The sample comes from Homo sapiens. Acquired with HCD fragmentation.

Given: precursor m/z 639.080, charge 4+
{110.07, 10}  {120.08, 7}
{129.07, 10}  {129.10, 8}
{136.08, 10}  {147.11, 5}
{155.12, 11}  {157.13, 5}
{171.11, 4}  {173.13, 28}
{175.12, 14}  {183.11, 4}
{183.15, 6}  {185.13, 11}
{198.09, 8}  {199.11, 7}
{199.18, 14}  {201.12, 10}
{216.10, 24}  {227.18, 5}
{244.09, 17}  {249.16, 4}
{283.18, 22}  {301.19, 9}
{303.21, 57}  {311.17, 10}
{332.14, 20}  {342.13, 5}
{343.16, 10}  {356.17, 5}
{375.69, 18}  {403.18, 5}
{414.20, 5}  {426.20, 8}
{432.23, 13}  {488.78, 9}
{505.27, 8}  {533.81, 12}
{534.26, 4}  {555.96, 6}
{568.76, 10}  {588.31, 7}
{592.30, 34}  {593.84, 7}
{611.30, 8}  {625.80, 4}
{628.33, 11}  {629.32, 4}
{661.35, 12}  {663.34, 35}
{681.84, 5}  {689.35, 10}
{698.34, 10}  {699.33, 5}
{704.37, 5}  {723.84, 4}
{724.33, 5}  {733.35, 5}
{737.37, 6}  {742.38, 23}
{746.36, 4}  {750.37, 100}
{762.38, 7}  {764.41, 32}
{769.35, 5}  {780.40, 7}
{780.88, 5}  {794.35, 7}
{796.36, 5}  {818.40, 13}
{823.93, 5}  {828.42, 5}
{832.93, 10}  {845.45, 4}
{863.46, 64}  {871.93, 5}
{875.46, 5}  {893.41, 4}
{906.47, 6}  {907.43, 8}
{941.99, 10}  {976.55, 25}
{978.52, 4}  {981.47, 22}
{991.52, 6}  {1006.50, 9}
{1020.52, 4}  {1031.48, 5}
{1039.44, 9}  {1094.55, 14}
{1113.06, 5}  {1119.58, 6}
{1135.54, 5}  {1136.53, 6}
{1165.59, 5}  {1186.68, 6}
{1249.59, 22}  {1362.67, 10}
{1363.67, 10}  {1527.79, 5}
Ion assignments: imm H = 110.07; imm F = 120.08; b2 = 129.07; internal VA = 171.11; internal SI-CO = 173.13; y1 = 175.12; internal SI-H2O = 183.11; b3-H2O = 198.09; internal II-CO = 199.18; internal SI = 201.12; b3 = 216.10; internal II = 227.18; internal NE = 244.09; y2 = 303.21; b4-H2O = 311.17; internal PDE = 342.13; internal NEV = 343.16; internal AFH = 356.17; y7++ = 375.69; internal NEVA = 414.20; b5-NH3 = 426.20; y8++ = 432.23; y9++ = 488.78; y4 = 505.27; y5 = 592.30; y11++ = 593.84; y17+++ = 628.33; y18+++ = 661.35; y6 = 663.34; y19+++ = 704.37; b14-H2O++ = 723.84; b14-NH3++ = 724.33; y7-NH3 = 733.35; b8 = 742.38; y7 = 750.37; y14++ = 764.41; b15-NH3++ = 780.88; y15-H2O++ = 823.93; y15++ = 832.93; y8-H2O = 845.45; y8 = 863.46; y16++ = 906.47; y17++ = 941.99; y9 = 976.55; y18++ = 991.52; y20++ = 1113.06; y11 = 1186.68; y14 = 1527.79
Leading candidate: AGSINEVAFHPDEPIIISASSDKR
Estimated probability: 0.99
Runners-up: none found
Modifications: none
Calculated monoisotopic mass: 2552.2871 Da
Protein: U5 small nuclear ribonucleoprotein 40 kDa protein (SNRNP40, Q96DI7)
Protein's organism: Homo sapiens